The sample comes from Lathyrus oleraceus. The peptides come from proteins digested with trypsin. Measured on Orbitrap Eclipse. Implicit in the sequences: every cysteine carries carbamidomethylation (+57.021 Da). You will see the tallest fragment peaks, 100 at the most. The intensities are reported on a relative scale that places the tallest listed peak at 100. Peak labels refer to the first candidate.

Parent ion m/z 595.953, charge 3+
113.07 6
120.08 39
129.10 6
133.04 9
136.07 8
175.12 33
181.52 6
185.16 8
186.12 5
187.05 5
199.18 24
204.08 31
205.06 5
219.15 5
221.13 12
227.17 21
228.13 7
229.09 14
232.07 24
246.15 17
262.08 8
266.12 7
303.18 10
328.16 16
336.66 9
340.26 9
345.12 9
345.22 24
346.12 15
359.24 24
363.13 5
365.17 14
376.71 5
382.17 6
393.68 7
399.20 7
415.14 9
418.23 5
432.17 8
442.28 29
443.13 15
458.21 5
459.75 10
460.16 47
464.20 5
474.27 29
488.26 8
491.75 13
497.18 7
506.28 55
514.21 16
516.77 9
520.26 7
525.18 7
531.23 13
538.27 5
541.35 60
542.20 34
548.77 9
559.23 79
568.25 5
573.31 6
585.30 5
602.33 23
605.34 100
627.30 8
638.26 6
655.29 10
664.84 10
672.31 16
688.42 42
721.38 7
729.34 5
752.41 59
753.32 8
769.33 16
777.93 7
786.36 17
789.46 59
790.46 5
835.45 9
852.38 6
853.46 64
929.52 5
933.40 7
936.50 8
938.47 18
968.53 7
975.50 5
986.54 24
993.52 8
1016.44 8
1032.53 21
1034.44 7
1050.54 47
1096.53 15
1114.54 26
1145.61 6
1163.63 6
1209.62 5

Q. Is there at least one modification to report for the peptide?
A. Modified: yes (oxidation on M9 and oxidation on M13).

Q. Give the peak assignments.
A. 175.12 y1+ +R; 246.15 y2+ +A; 359.24 y3+ +L; 506.28 y4+ +M[Oxidation]; 605.34 y5+ +V; 303.18 y5++; 752.41 y6+ +F; 376.71 y6++; 853.46 y7+ +T; 1114.54 y10+ +GGM[Oxidation]; 232.07 b2+ +CA; 346.12 b3+ +N; 460.16 b4+ +N; 559.23 b5+ +V; 672.31 b6+ +L; 729.34 b7+ +G; 786.36 b8+ +G; 933.40 b9+ +M[Oxidation]; 1034.44 b10+ +T; 442.28 y4-CH4SO+; 541.35 y5-CH4SO+; 688.42 y6-CH4SO+; 789.46 y7-CH4SO+; 835.45 y7-H2O+; 418.23 y7-H2O++; 936.50 y8-CH4SO+; 491.75 y8-H2O++; 993.52 y9-CH4SO+; 520.26 y9-H2O++; 1050.54 y10-CH4SO+; 1096.53 y10-H2O+; 548.77 y10-H2O++; 1209.62 y11-H2O+; 443.13 b4-NH3+; 542.20 b5-NH3+; 655.29 b6-NH3+; 769.33 b8-NH3+; 1016.44 b10-H2O+; 133.04 a1+; 204.08 a2+; 432.17 a4+; 531.23 a5+; 205.06 internal GM[Oxidation]; 228.13 internal LGG; 229.09 internal NN; 262.08 internal GGM[Oxidation]; 328.16 internal NNV; 363.13 internal GGM[Oxidation]T; 399.20 internal ANNV; 120.08 Imm-F

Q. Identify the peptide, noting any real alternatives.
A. CANNVLGGM[Oxidation]TFVM[Oxidation]LAR
Confidence: 99%

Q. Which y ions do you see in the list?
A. y1, y2, y3, y4, y5, y6, y7 and y10.

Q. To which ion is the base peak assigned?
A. That's y5+ at m/z 605.34, in other words the last 5 residues (VMLAR), charge 1+.

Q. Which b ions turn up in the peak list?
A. b2, b3, b4, b5, b6, b7, b8, b9 and b10.